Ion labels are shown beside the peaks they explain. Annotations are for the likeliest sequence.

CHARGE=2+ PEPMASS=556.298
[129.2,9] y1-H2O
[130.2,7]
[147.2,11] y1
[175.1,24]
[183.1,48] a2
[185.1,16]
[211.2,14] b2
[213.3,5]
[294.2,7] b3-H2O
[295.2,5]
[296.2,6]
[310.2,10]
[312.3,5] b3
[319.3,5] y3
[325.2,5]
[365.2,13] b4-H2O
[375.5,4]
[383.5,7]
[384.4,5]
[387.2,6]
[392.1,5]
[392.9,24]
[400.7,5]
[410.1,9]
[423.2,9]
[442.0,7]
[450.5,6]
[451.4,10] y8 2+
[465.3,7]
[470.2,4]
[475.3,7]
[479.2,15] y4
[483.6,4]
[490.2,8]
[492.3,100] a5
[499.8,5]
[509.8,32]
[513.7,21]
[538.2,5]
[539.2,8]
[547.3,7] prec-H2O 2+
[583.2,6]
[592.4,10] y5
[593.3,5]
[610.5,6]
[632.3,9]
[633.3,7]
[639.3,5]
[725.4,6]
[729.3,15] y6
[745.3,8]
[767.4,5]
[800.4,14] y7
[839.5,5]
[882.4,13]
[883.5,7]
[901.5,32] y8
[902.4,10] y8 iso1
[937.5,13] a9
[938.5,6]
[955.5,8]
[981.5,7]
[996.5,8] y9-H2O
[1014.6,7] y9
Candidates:
  PITAHLC[Carbamidomethyl]TAK (prob. 0.99)
Chemical formula: C48H82N14O14S; Calculated mass: 1110.5856 Da; Explained intensity: 49%; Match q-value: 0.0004; Protein match: Nuclear prelamin A recognition factor (NARF, Q9UHQ1); Protein positions: 186-195

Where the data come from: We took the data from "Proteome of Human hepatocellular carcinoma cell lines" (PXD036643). Source species: Homo sapiens. The proteins were cleaved with trypsin. How were the spectra acquired? On Q Exactive HF, using HCD. The fragment scans are low resolution (about ±0.5 m/z).